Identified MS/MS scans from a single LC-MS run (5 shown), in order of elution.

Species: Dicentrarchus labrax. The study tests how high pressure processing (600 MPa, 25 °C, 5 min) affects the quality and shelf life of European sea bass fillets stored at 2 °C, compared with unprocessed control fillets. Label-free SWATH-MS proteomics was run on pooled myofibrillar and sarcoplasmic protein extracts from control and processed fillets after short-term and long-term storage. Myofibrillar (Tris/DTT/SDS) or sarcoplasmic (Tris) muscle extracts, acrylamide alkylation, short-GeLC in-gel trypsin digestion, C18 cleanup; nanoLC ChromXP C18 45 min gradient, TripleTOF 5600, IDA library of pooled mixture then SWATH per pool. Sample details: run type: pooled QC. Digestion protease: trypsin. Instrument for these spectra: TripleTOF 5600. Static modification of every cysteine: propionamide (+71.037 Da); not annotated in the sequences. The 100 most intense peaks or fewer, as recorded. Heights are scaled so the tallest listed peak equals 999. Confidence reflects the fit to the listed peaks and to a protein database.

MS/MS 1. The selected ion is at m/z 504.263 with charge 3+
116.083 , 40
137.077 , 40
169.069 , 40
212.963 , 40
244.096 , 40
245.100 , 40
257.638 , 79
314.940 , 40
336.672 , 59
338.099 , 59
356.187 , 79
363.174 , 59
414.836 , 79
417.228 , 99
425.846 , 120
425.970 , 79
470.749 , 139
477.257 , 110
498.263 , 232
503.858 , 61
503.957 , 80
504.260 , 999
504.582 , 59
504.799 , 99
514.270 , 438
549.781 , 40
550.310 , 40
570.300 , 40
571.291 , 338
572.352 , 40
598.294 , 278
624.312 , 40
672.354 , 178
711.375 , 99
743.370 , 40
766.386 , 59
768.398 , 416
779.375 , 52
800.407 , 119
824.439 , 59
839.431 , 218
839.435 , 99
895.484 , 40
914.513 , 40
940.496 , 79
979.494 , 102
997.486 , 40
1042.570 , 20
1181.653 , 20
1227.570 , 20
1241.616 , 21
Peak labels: 257.638 -> y(5)++, 336.672 -> y(7)++, 356.187 -> b(7)++, 417.228 -> y(4), 470.749 -> b(10)++, 498.263 -> precursor-H2O+++, 504.260 -> precursor+++, 514.270 -> y(5), 570.300 -> a(6), 571.291 -> y(6), 598.294 -> b(6), 672.354 -> y(7), 711.375 -> b(7), 743.370 -> y(8), 768.398 -> b(8), 800.407 -> y(9), 839.435 -> b(9), 895.484 -> y(10)-H2O, 940.496 -> b(10), 979.494 -> b(11)-H2O, 997.486 -> b(11)
Candidates, best first:
#1 RGPTGELGATGPAGNR, probability 90%
Modified residues: none; Chemical formula: C61H103N23O22; Backbone bonds with an ion: 7 of 15; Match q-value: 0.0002

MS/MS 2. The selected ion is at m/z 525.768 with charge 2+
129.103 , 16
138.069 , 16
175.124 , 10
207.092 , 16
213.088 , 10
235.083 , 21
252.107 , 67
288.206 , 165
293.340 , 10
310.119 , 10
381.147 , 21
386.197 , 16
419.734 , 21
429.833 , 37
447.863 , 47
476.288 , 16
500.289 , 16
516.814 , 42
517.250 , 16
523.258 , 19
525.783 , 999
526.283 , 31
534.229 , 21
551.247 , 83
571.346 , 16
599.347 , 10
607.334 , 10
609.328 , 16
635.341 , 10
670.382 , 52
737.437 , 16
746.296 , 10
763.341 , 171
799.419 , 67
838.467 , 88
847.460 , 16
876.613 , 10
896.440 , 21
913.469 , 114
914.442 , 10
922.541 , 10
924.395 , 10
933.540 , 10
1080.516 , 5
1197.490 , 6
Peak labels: 235.083 -> b(2)-NH3, 252.107 -> b(2), 288.206 -> y(2), 381.147 -> b(3), 386.197 -> y(3)-NH3, 500.289 -> y(4), 517.250 -> precursor-NH3++, 523.258 -> a(5), 534.229 -> b(5)-NH3, 551.247 -> b(5), 599.347 -> y(5), 670.382 -> y(6), 746.296 -> b(7)-NH3, 763.341 -> b(7), 799.419 -> y(7), 896.440 -> y(8)-NH3, 913.469 -> y(8)
Candidates, best first:
#1 HNEAVPDLR, probability 99%
Modified residues: none; Chemical formula: C44H71N15O15; Backbone bonds with an ion: 6 of 8; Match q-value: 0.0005

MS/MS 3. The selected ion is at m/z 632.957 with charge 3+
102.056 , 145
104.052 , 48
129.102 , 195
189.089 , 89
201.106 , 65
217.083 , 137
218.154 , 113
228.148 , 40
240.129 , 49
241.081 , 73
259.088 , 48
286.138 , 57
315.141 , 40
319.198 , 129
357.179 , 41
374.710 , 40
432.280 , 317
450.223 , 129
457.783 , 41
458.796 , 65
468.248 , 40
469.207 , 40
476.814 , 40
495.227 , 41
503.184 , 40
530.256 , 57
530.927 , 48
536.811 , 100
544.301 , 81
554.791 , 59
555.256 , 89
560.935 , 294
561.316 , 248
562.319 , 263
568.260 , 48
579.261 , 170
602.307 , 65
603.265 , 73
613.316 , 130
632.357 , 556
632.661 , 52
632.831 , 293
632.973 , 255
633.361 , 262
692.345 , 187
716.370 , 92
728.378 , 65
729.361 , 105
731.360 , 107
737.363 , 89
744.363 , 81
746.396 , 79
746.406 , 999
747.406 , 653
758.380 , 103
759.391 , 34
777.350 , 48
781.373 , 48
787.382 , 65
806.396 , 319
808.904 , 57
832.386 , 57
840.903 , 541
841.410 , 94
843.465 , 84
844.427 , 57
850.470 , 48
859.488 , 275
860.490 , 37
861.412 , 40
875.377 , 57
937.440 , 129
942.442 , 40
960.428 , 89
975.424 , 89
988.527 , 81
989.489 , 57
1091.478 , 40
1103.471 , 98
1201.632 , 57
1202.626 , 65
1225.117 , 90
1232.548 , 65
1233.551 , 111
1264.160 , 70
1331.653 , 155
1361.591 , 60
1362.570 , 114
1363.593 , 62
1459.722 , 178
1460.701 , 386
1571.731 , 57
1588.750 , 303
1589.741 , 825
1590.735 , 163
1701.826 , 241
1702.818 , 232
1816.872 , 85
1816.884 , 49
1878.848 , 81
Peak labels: 102.056 -> immonium E, 104.052 -> immonium M, 129.102 -> y(1)-H2O, 189.089 -> a(2), 217.083 -> b(2), 286.138 -> a(3), 450.223 -> y(4), 560.935 -> y(14)+++, 579.261 -> y(5), 603.265 -> b(10)++, 692.345 -> y(6), 806.396 -> y(7), 808.904 -> y(14)-CH4SO++, 832.386 -> y(14)-NH3++, 840.903 -> y(14)++, 841.410 -> y(14)++ 13C, 937.440 -> y(8), 942.442 -> b(8)-H2O, 960.428 -> b(8), 1091.478 -> b(9)
Candidates, best first:
#1 DTPLKM(+15.99)EEMNLEDSTK, probability 90%
Modified residues: oxidation on M6; Chemical formula: C77H129N19O32S2; Backbone bonds with an ion: 6 of 15; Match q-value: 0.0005

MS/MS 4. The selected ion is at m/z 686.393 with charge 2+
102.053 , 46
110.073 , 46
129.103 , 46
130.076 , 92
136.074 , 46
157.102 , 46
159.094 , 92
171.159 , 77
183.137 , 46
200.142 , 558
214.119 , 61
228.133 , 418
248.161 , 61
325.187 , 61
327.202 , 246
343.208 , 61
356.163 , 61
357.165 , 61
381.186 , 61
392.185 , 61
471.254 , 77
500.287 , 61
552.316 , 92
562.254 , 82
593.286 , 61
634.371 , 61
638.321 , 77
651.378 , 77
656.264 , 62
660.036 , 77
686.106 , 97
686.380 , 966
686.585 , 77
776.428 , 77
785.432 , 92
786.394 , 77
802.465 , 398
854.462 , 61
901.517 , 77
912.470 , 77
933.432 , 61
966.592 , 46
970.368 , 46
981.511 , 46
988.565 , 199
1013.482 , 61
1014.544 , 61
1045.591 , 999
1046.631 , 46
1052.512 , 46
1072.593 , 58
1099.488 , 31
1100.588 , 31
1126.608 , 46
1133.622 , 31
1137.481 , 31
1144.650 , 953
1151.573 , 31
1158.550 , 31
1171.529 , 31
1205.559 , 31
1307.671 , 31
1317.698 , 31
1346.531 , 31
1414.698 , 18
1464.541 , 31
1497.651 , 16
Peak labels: 129.103 -> y(1)-H2O, 200.142 -> a(2), 228.133 -> b(2), 327.202 -> b(3), 471.254 -> b(5), 552.316 -> b(6)-H2O, 785.432 -> y(7)-NH3, 786.394 -> b(8), 802.465 -> y(7), 988.565 -> y(9), 1045.591 -> y(10), 1126.608 -> b(11), 1144.650 -> y(11)
Candidates, best first:
#1 NIVGSVTDNIIVK, probability 99%
Modified residues: none; Chemical formula: C60H106N16O20; Backbone bonds with an ion: 7 of 12; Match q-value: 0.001

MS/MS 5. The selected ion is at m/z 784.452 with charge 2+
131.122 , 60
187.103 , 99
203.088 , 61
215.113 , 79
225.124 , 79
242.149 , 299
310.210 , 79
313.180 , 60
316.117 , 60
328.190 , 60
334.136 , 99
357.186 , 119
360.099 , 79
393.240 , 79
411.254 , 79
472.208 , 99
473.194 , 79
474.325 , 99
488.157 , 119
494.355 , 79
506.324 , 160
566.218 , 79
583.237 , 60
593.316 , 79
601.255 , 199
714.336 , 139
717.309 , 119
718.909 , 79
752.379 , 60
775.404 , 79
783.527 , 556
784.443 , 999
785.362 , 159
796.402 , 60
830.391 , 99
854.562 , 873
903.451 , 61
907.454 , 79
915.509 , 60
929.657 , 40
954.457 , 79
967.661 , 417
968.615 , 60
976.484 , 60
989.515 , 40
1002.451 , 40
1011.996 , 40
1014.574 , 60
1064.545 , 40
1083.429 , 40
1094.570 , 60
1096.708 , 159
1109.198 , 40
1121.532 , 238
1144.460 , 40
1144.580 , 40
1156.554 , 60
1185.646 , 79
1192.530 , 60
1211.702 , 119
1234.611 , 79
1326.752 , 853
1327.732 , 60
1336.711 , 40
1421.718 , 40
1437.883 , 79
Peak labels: 225.124 -> b(2)-NH3, 242.149 -> b(2), 472.208 -> b(4), 474.325 -> y(4), 583.237 -> b(5)-H2O, 601.255 -> b(5), 714.336 -> b(6), 718.909 -> y(13)-H2O++, 854.562 -> y(8), 967.661 -> y(9), 1094.570 -> b(10), 1096.708 -> y(10), 1211.702 -> y(11), 1326.752 -> y(12)
Candidates, best first:
#1 IQDDEIAPVITILK, probability 90%
Modified residues: none; Chemical formula: C71H122N16O23; Backbone bonds with an ion: 6 of 13; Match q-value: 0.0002